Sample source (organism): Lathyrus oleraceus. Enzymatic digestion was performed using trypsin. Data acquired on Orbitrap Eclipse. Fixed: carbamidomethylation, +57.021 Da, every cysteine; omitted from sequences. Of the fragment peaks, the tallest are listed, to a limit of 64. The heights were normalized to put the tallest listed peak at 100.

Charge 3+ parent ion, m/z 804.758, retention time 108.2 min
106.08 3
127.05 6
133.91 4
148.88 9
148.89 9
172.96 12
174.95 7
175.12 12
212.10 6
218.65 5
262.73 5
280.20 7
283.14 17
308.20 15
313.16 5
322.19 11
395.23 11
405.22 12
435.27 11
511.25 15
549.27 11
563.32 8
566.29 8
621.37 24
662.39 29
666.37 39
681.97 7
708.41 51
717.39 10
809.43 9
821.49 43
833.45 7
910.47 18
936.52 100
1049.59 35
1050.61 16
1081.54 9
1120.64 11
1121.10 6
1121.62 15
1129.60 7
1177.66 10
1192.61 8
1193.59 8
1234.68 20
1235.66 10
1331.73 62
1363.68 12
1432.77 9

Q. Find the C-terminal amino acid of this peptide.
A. Arginine, symbol R.

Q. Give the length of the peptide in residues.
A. 24 amino acid residues.

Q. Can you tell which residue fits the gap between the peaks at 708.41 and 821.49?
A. The two peaks differ by 113.08; this matches leucine or isoleucine (L/I), residue mass 113.08.

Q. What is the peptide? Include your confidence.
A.
1) GNPPISPAVM(ox)TPGGAIDLSSVLFR (prob. 0.99)

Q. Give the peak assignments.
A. y1 at 175.12, y2 at 322.19, y3 at 435.27, y5 at 621.37, y6 at 708.41, y7 at 821.49, y8 at 936.52, y9 at 1049.59, y10 at 1120.64, y11 at 1177.66, y12 at 1234.68, y13 at 1331.73, y13^2+ at 666.37, y14 at 1432.77, y22^2+ at 1121.10, b6 at 566.29, b9 at 833.45, b11 at 1081.54, b15 at 1363.68, b6-NH3 at 549.27, internal-NP at 212.10, internal-PGGA at 283.14, internal-PPI at 308.20, internal-PPIS at 395.23, internal-PGGAID at 511.25

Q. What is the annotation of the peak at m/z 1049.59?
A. Identity of m/z 1049.59: y9 - the last 9 residues (IDLSSVLFR), charge 1+.

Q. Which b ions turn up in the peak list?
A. b6, b9, b11 and b15.